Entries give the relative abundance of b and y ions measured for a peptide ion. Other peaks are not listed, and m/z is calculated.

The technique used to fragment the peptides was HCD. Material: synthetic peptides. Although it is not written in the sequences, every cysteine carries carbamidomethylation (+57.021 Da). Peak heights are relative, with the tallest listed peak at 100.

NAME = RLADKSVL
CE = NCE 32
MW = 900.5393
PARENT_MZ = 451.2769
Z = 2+
MZ=132.102 | rel=14 | ann=y1+
MZ=231.170 | rel=25 | ann=y2+
MZ=270.192 | rel=5 | ann=b2+
MZ=292.679 | rel=5 | ann=b5++
MZ=336.195 | rel=63 | ann=b6++
MZ=341.230 | rel=12 | ann=b3+
MZ=385.730 | rel=54 | ann=b7++
MZ=446.297 | rel=3 | ann=y4+
MZ=456.257 | rel=95 | ann=b4+
MZ=584.352 | rel=100 | ann=b5+
MZ=671.383 | rel=62 | ann=b6+
MZ=770.452 | rel=13 | ann=b7+
$$$$

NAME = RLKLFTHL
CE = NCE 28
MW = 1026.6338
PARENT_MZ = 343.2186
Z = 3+
MZ=132.102 | rel=48 | ann=y1+
MZ=256.189 | rel=36 | ann=b4++
MZ=269.161 | rel=74 | ann=y2+
MZ=270.192 | rel=40 | ann=b2+
MZ=315.684 | rel=5 | ann=y5++
MZ=329.724 | rel=5 | ann=b5++
MZ=370.208 | rel=36 | ann=y3+
MZ=398.287 | rel=100 | ann=b3+
MZ=448.777 | rel=42 | ann=b7++
MZ=511.371 | rel=6 | ann=b4+
MZ=517.277 | rel=60 | ann=y4+
MZ=630.361 | rel=11 | ann=y5+
MZ=658.440 | rel=4 | ann=b5+
MZ=759.488 | rel=4 | ann=b6+
$$$$

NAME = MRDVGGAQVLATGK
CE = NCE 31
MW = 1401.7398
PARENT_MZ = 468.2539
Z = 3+
MZ=147.113 | rel=18 | ann=y1+
MZ=204.134 | rel=33 | ann=y2+
MZ=245.155 | rel=6 | ann=y5++
MZ=288.149 | rel=3 | ann=b2+
MZ=294.689 | rel=2 | ann=y6++
MZ=305.182 | rel=55 | ann=y3+
MZ=308.647 | rel=4 | ann=b6++
MZ=344.166 | rel=14 | ann=b7++
MZ=376.219 | rel=69 | ann=y4+
MZ=403.176 | rel=9 | ann=b3+
MZ=408.195 | rel=10 | ann=b8++
MZ=457.729 | rel=5 | ann=b9++
MZ=489.303 | rel=100 | ann=y5+
MZ=502.244 | rel=9 | ann=b4+
MZ=559.266 | rel=18 | ann=b5+
MZ=588.372 | rel=75 | ann=y6+
MZ=616.287 | rel=96 | ann=b6+
MZ=628.824 | rel=4 | ann=b13++
MZ=687.324 | rel=73 | ann=b7+
MZ=716.430 | rel=14 | ann=y7+
MZ=815.383 | rel=73 | ann=b8+
MZ=914.451 | rel=13 | ann=b9+
$$$$

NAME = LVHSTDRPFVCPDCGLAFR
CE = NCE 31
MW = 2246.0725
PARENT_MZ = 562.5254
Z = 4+
MZ=175.119 | rel=18 | ann=y1+
MZ=197.116 | rel=1 | ann=y3++
MZ=213.160 | rel=4 | ann=b2+
MZ=253.658 | rel=3 | ann=y4++
MZ=322.187 | rel=23 | ann=y2+
MZ=350.219 | rel=19 | ann=b3+
MZ=362.184 | rel=6 | ann=y6++
MZ=393.224 | rel=100 | ann=y3+
MZ=405.217 | rel=2 | ann=b7++
MZ=437.251 | rel=4 | ann=b4+
MZ=468.224 | rel=7 | ann=y8++
MZ=506.309 | rel=28 | ann=y4+
MZ=527.277 | rel=21 | ann=b9++
MZ=532.259 | rel=2 | ann=y13+++
MZ=538.298 | rel=1 | ann=b5+
MZ=563.330 | rel=74 | ann=y5+
MZ=576.812 | rel=53 | ann=b10++
MZ=653.325 | rel=2 | ann=b6+
MZ=656.827 | rel=73 | ann=b11++
MZ=705.353 | rel=2 | ann=b12++
MZ=723.361 | rel=39 | ann=y6+
MZ=762.867 | rel=15 | ann=b13++
MZ=797.885 | rel=2 | ann=y13++
MZ=809.426 | rel=3 | ann=b7+
MZ=838.388 | rel=5 | ann=y7+
MZ=842.882 | rel=2 | ann=b14++
MZ=871.393 | rel=10 | ann=b15++
MZ=935.440 | rel=7 | ann=y8+
MZ=963.453 | rel=5 | ann=b17++
MZ=1053.548 | rel=2 | ann=b9+
MZ=1152.616 | rel=8 | ann=b10+
MZ=1312.647 | rel=5 | ann=b11+
$$$$

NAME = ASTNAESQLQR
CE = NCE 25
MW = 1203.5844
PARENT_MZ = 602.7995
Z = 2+
MZ=159.076 | rel=12 | ann=b2+
MZ=175.119 | rel=25 | ann=y1+
MZ=260.124 | rel=2 | ann=b3+
MZ=303.178 | rel=28 | ann=y2+
MZ=374.167 | rel=14 | ann=b4+
MZ=416.220 | rel=2 | ann=y7++
MZ=416.262 | rel=25 | ann=y3+
MZ=445.204 | rel=25 | ann=b5+
MZ=473.241 | rel=10 | ann=y8++
MZ=523.765 | rel=50 | ann=y9++
MZ=544.320 | rel=21 | ann=y4+
MZ=567.281 | rel=11 | ann=y10++
MZ=574.247 | rel=10 | ann=b6+
MZ=631.352 | rel=94 | ann=y5+
MZ=661.279 | rel=2 | ann=b7+
MZ=760.395 | rel=100 | ann=y6+
MZ=789.337 | rel=3 | ann=b8+
MZ=831.432 | rel=56 | ann=y7+
MZ=902.421 | rel=4 | ann=b9+
MZ=945.475 | rel=36 | ann=y8+
MZ=1030.480 | rel=4 | ann=b10+
MZ=1046.522 | rel=11 | ann=y9+
$$$$

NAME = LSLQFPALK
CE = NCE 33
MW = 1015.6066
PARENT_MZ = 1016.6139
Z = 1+
MZ=147.113 | rel=4 | ann=y1+
MZ=201.123 | rel=9 | ann=b2+
MZ=260.197 | rel=18 | ann=y2+
MZ=314.207 | rel=3 | ann=b3+
MZ=331.234 | rel=16 | ann=y3+
MZ=428.287 | rel=100 | ann=y4+
MZ=442.266 | rel=13 | ann=b4+
MZ=575.355 | rel=22 | ann=y5+
MZ=589.334 | rel=7 | ann=b5+
MZ=686.387 | rel=3 | ann=b6+
MZ=703.414 | rel=3 | ann=y6+
MZ=757.424 | rel=4 | ann=b7+
MZ=816.498 | rel=4 | ann=y7+
MZ=903.530 | rel=3 | ann=y8+
$$$$